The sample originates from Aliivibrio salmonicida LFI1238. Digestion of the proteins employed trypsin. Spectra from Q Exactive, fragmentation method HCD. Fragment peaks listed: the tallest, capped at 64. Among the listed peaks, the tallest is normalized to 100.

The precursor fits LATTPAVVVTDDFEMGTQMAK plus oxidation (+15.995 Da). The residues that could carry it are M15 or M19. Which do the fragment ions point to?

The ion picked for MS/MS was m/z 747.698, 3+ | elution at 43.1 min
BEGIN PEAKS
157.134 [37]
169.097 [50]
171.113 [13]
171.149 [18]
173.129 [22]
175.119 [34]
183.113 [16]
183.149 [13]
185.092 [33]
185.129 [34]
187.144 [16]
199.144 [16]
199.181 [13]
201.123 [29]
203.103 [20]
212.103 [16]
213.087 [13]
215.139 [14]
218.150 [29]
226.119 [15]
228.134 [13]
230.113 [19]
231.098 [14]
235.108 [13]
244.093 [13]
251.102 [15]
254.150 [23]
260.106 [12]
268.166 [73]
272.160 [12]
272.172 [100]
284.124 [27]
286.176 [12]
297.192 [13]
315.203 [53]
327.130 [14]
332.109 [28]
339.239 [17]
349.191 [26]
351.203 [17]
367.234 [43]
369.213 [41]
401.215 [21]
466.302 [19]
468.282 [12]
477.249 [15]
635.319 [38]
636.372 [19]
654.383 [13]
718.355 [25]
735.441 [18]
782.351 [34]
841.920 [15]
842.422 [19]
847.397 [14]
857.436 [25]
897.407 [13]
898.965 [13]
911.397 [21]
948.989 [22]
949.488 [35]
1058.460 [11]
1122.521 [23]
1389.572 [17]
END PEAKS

For y3 at 349.191, y4 at 477.249 and y6 at 635.319, M15 gives a match and placement on M19 gives none. The modification is placed on M15, which gives LATTPAVVVTDDFEM(ox)GTQMAK.

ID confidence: almost certain
Explained peaks:
m/z 218.150: y2
m/z 349.191: y3
m/z 477.249: y4
m/z 635.319: y6
m/z 782.351: y7
m/z 911.397: y8
m/z 1058.460: y9
m/z 1389.572: y12
m/z 185.129: b2
m/z 286.176: b3
m/z 654.383: b7
m/z 201.123: y2-NH3
m/z 718.355: y7-CH4SO
m/z 847.397: y8-CH4SO
m/z 268.166: b3-H2O
m/z 369.213: b4-H2O
m/z 636.372: b7-H2O
m/z 735.441: b8-H2O
m/z 157.134: a2
m/z 332.109: int(TDD)
m/z 367.234: int(PAVV)
m/z 466.302: int(PAVVV)